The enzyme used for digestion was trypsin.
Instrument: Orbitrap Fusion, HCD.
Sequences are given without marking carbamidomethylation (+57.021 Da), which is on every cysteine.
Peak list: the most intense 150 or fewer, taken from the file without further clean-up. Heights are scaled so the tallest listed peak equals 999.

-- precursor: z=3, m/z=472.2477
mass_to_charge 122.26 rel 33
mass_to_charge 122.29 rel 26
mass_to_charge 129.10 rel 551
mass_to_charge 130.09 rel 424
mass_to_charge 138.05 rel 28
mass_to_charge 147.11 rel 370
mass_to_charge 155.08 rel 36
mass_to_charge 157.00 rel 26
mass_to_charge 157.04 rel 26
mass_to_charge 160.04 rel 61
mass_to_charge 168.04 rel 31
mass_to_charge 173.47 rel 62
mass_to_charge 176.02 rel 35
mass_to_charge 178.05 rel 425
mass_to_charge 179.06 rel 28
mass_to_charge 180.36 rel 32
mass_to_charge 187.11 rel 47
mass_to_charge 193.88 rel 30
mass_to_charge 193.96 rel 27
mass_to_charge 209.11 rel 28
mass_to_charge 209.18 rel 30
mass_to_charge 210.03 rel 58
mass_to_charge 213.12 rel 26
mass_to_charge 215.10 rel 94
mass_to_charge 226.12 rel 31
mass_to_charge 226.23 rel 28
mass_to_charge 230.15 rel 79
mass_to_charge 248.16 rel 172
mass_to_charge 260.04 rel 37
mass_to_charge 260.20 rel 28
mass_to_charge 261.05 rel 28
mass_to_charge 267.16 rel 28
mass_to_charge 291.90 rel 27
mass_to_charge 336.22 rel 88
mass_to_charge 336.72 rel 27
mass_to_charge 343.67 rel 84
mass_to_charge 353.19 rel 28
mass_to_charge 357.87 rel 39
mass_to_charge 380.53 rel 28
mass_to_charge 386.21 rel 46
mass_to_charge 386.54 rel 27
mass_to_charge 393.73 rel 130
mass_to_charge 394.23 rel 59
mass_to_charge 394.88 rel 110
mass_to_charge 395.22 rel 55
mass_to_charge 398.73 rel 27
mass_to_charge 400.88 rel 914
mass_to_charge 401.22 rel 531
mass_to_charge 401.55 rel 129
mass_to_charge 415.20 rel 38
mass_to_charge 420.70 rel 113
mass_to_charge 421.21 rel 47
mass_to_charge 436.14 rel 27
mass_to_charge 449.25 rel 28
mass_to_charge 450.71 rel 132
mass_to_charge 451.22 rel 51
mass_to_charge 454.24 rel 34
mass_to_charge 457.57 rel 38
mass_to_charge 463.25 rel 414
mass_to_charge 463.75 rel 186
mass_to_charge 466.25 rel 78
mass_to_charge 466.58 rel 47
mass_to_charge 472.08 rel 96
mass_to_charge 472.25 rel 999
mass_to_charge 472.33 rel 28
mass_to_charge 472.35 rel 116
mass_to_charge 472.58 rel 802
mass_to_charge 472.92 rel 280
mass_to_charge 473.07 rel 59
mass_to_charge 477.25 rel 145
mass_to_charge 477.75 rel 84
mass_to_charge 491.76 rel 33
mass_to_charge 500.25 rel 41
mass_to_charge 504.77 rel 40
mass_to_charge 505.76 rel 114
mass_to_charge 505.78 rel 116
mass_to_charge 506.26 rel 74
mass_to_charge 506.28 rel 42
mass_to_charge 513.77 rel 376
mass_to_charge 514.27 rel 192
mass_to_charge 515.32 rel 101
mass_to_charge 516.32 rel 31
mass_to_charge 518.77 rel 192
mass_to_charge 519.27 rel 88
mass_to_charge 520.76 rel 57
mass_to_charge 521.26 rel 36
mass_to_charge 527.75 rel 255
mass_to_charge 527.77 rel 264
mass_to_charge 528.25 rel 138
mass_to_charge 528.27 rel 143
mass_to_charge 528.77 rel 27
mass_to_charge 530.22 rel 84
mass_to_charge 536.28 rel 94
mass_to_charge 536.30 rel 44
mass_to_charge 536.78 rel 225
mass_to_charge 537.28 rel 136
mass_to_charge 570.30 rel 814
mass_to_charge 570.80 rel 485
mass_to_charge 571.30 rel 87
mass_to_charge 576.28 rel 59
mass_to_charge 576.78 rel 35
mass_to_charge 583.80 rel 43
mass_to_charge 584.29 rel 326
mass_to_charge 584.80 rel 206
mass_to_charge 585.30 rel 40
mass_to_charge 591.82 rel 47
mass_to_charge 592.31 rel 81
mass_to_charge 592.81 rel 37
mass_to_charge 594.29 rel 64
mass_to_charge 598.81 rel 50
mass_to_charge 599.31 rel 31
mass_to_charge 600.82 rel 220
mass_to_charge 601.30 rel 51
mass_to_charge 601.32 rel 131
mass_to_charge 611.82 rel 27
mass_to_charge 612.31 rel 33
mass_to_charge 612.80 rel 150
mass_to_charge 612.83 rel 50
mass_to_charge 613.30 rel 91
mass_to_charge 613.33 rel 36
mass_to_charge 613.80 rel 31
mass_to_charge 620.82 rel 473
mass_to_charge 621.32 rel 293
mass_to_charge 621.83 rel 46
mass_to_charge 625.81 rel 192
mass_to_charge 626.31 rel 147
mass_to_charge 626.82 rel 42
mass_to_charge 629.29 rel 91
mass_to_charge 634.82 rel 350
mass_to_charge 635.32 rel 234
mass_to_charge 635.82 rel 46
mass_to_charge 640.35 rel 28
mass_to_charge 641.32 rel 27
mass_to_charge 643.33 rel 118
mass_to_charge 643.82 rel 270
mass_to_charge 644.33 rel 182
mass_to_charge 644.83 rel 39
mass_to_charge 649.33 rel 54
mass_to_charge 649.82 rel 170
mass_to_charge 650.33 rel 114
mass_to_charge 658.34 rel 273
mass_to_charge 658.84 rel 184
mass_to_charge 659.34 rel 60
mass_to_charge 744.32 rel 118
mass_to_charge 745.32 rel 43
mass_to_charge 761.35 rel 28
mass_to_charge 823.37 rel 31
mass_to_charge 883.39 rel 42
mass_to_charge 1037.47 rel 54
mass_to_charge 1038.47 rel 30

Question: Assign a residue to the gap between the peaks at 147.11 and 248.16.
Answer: Here the gap is 101.05, a match for threonine (T) with its residue mass of 101.05.

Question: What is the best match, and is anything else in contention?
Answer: {"VDEREDRPGITK": "99%"}

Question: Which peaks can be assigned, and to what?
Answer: y(1)-H2O+ at 129.10, y(1)-NH3+ at 130.09, y(1)+ at 147.11, a(2)+ at 187.11, b(2)+ at 215.10, y(2)-H2O+ at 230.15, y(2)+ at 248.16, y(6)++ at 336.22, y(6)++ isotope at 336.72, y(9)+++ at 357.87, y(7)++ at 393.73, y(7)++ isotope at 394.23, y(10)+++ at 400.88, y(10)+++ isotope at 401.22, y(10)+++ 2nd isotope at 401.55, internal ERE at 415.20, b(7)++ at 450.71, b(7)++ isotope at 451.22, p-H2O+++ at 466.25, p-H2O+++ isotope at 466.58, p+++ at 472.25, p+++ isotope at 472.58, p+++ 2nd isotope at 472.92, b(4)+ at 500.25, y(5)+ at 515.32, y(5)+ isotope at 516.32, b(9)++ at 527.75, b(9)++ isotope at 528.25, internal DERE at 530.22, y(9)++ at 536.30, b(10)++ at 584.29, b(10)++ isotope at 584.80, b(10)++ 2nd isotope at 585.30, y(10)-H2O++ at 591.82, y(10)-NH3++ at 592.31, y(10)-NH3++ isotope at 592.81, y(10)++ at 600.82, a(5)+ at 601.30, y(10)++ isotope at 601.32, b(11)-H2O++ at 625.81, b(11)-H2O++ isotope at 626.31, b(11)-H2O++ 2nd isotope at 626.82, b(5)+ at 629.29, b(11)++ at 634.82, b(11)++ isotope at 635.32, b(11)++ 2nd isotope at 635.82, y(11)-H2O++ at 649.33, y(11)-NH3++ at 649.82, y(11)-NH3++ isotope at 650.33, y(11)++ at 658.34, y(11)++ isotope at 658.84, y(11)++ 2nd isotope at 659.34, b(6)+ at 744.32, b(6)+ isotope at 745.32, b(7)-NH3+ at 883.39, b(9)-NH3+ at 1037.47, b(9)-NH3+ isotope at 1038.47